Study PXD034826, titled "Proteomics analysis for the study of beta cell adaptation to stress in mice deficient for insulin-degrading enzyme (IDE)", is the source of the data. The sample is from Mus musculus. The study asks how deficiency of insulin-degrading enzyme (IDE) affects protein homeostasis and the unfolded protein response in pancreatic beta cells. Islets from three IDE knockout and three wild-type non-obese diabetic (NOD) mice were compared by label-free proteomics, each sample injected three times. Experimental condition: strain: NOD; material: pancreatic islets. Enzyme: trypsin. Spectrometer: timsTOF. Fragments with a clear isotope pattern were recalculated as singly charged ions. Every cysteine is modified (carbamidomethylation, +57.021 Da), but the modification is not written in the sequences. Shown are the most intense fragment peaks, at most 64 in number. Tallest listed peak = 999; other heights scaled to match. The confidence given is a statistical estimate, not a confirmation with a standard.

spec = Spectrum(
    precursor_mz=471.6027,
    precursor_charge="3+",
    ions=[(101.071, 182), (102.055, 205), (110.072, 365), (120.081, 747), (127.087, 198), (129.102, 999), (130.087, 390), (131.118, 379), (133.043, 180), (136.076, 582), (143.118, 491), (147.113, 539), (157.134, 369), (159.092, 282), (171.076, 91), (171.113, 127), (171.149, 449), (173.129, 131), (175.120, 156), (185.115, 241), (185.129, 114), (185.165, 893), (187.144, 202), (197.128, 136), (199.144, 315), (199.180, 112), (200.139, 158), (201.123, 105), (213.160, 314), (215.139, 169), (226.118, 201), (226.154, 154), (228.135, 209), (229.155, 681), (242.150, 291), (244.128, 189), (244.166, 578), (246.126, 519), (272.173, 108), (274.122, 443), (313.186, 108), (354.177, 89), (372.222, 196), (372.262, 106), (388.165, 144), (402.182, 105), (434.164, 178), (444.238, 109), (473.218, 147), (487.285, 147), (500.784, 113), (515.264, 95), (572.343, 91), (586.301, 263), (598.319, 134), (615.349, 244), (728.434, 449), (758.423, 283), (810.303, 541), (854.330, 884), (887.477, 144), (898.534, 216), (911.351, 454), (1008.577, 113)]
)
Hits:
1) ICIQAVLQDKPK	almost certain
Mods: only the fixed ones; Calculated mass: 1411.7857 Da; Error: +0.4 ppm; Cleavages seen: 9 of 11; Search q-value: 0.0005; From protein: Transmembrane protein 214 (Tmem214, Q8BM55); Location: 221-232; Taxon: Mus musculus; Precursor neutral mass: 1411.786 Da; Order not shown by the fragments: I1-C2, I3-Q4
Annotated peaks: 101.071 is immonium Q; 129.102 is y1-H2O; 130.087 is y1-NH3; 133.043 is immonium C(cam); 147.113 is y1; 226.154 is y2-H2O; 244.166 is y2; 246.126 is a2; 274.122 is b2; 313.186 is internal-IQA; 372.262 is y3; 402.182 is internal-CIQ; 473.218 is internal-CIQA; 487.285 is y4; 515.264 is b4; 586.301 is b5; 598.319 is y5-NH3; 615.349 is y5; 728.434 is y6; 898.534 is y8; 1008.577 is y9-H2O